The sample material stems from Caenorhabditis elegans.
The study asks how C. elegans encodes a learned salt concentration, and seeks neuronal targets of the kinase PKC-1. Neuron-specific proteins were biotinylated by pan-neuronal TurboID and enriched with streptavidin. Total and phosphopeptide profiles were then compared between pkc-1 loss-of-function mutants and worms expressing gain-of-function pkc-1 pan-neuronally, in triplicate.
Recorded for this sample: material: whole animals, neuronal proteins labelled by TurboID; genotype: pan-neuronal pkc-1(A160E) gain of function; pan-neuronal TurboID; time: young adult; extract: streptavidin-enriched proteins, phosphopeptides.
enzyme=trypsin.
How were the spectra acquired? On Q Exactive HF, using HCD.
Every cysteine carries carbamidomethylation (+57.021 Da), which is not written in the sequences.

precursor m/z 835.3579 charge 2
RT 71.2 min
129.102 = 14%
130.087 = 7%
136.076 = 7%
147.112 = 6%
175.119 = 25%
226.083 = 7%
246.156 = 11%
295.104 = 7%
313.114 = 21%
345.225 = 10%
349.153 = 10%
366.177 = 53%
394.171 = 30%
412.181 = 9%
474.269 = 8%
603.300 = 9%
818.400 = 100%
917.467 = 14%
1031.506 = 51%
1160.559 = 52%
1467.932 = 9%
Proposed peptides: {"ENS(ph)VENVSQEEVAR": "near certain"}
PTMs: phosphorylation on S3
Molecular formula: C63H105N20O31P
Theoretical neutral mass: 1668.6992 Da
Mass error: +1.2 ppm
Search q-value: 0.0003
Species: Caenorhabditis elegans
Measured neutral mass: 1668.701 Da
Residues whose order the peaks leave open: E1-V4, S8-Q9
Fragment assignments:
| m/z | ion |
|---|---|
| 175.119 | y1 |
| 226.083 | b2-H2O |
| 246.156 | y2 |
| 313.114 | b3-H3PO4 |
| 345.225 | y3 |
| 412.181 | b4-H3PO4 |
| 474.269 | y4 |
| 603.300 | y5 |
| 818.400 | y7 |
| 917.467 | y8 |
| 1031.506 | y9 |
| 1160.559 | y10 |